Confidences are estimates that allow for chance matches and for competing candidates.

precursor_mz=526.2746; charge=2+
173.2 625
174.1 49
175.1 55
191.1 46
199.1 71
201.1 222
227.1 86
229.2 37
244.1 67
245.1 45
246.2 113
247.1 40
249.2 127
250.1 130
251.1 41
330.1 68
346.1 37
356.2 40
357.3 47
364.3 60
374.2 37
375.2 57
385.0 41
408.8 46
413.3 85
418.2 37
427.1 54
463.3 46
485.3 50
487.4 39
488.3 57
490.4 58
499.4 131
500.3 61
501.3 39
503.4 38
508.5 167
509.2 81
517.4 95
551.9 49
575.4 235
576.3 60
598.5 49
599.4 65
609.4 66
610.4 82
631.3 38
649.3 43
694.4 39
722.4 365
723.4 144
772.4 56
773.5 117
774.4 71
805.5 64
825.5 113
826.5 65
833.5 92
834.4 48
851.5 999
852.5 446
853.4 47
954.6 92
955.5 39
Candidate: TVEFSLEAR (near certain, 99%)
Chemical formula: C46H74N12O16 | Theoretical neutral mass: 1050.5346 Da | Explained intensity: 55% | Bond coverage: 7 of 8 | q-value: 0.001 | Precursor neutral mass: 1050.535 Da
Labelled peaks: 851.5 -> y7; 173.2 -> a2; 852.5 -> y7 M+1; 722.4 -> y6; 575.4 -> y5; 201.1 -> b2; 723.4 -> y6 M+1; 246.2 -> y2; 517.4 -> precursor-H2O^2; 833.5 -> y7-H2O; 330.1 -> b3; 576.3 -> y5 M+1; 488.3 -> y4; 375.2 -> y3; 175.1 -> y1; 357.3 -> y3-H2O; 229.2 -> y2-NH3

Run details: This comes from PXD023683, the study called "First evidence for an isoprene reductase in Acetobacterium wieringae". The sample: organism: enrichment culture (Acetobacterium wieringae and Comamonas sp.); material: cells; medium: H2/bicarbonate minimal medium; treatment: isoprene; time: 10 days. The proteins were cleaved with trypsin. Instrument used: Orbitrap Fusion Lumos. Fragmentation used: HCD. The fragment scans are low resolution (about ±0.5 m/z).